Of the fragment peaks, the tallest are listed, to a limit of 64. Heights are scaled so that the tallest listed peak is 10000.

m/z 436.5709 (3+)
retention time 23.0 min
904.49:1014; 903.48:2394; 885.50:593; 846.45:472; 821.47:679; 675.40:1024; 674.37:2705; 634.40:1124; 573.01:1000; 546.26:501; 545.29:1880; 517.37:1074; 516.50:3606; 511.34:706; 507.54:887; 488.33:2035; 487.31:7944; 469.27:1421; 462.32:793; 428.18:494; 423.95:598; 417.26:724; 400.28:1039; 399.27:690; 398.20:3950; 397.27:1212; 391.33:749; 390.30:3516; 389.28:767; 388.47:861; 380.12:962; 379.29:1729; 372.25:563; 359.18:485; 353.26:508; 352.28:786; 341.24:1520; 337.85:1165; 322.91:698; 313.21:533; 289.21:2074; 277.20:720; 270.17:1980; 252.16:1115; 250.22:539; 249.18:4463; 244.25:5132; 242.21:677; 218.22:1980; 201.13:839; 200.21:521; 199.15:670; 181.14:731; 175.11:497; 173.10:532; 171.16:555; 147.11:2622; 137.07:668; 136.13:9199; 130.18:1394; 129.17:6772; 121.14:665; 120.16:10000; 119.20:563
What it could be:
#1 YIKGPDFPTAAK: 99%
PTMs: none
Molecular formula: C62H94N14O17
Precursor mass error: -1.0 ppm
Share of listed intensity explained: 71%
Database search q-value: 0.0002
From protein: DNA gyrase subunit A (gyrA, B8I2A6)
Protein positions: 213-224
Measured neutral mass: 1306.691 Da
Assigned peaks: 120.16 -> immonium F | 129.17 -> y(1)-18 | 136.13 -> immonium Y | 147.11 -> y(1) | 201.13 -> y(2)-17 | 218.22 -> y(2) | 244.25 -> y(5)^2 | 249.18 -> a(2) | 277.20 -> b(2) | 289.21 -> y(3) | 337.85 -> b(6)^2 | 372.25 -> y(4)-18 | 390.30 -> y(4) | 391.33 -> y(4) 13C | 423.95 -> y(8)^2 | 462.32 -> b(4) | 469.27 -> y(5)-18 | 487.31 -> y(5) | 488.33 -> y(5) 13C | 507.54 -> y(10)-18^2 | 516.50 -> y(10)^2 | 573.01 -> y(11)^2 | 634.40 -> y(6) | 674.37 -> b(6) | 675.40 -> b(6) 13C | 821.47 -> b(7) | 846.45 -> y(8) | 885.50 -> y(9)-18 | 903.48 -> y(9) | 904.49 -> y(9) 13C

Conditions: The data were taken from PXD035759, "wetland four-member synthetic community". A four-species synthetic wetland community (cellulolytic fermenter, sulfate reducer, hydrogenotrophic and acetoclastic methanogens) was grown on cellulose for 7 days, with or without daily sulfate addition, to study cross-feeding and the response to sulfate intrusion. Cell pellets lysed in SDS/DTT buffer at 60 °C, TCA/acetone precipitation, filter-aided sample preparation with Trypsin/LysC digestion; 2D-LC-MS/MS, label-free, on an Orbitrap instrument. The sample: organism: Ruminiclostridium cellulolyticum + Desulfovibrio vulgaris + Methanospirillum hungatei + Methanosaeta concilii; strain: H10 + Hildenborough + JF-1 + GP6; material: cells (quad-culture cell pellet); medium: modified VM medium with 10 g/L cellulose. Proteolytic enzyme: trypsin. Peptides were fragmented with HCD and the spectra were recorded on LTQ Orbitrap Elite. Fragment m/z values are accurate only to about 0.5.